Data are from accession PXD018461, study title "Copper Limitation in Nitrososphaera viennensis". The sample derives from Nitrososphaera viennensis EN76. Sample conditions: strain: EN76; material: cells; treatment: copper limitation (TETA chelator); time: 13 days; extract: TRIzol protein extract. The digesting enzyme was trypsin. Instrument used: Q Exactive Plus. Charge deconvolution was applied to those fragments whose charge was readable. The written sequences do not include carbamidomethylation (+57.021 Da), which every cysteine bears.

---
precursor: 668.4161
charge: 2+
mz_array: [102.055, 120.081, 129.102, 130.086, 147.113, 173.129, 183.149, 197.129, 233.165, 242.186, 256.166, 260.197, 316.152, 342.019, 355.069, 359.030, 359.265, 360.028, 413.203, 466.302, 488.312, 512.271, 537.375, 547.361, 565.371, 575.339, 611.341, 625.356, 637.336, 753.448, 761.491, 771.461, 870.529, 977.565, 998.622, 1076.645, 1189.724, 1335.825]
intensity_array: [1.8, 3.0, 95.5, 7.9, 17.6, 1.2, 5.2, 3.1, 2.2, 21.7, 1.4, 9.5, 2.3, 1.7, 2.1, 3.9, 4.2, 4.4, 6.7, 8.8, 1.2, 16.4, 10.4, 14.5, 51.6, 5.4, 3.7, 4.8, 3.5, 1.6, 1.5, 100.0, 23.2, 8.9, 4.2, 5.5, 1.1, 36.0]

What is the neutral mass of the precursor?
Computed: 1334.818 Da. Method: (m/z − 1.00728) × 2.

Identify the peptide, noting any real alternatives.
(pyro)-QLLKVPVSEVIK, firm, 99%

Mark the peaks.
102.055 (imm E), 129.102 (y1-18), 130.086 (y1-17), 147.113 (y1), 197.129 (a2), 242.186 (y2-18), 260.197 (y2), 316.152 (int(VSE)), 359.265 (y3), 413.203 (int(PVSE)), 466.302 (b4), 488.312 (y4), 512.271 (int(PVSEV)), 537.375 (a5), 547.361 (b5-18), 565.371 (b5), 575.339 (y5), 625.356 (int(PVSEVI)), 753.448 (y7-18), 761.491 (b7), 771.461 (y7), 870.529 (y8), 977.565 (b9), 998.622 (y9), 1189.724 (b11), 1335.825 (precursor)

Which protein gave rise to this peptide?
DNA primase DnaG (dnaG, A0A060HGP2), residues 389 to 400.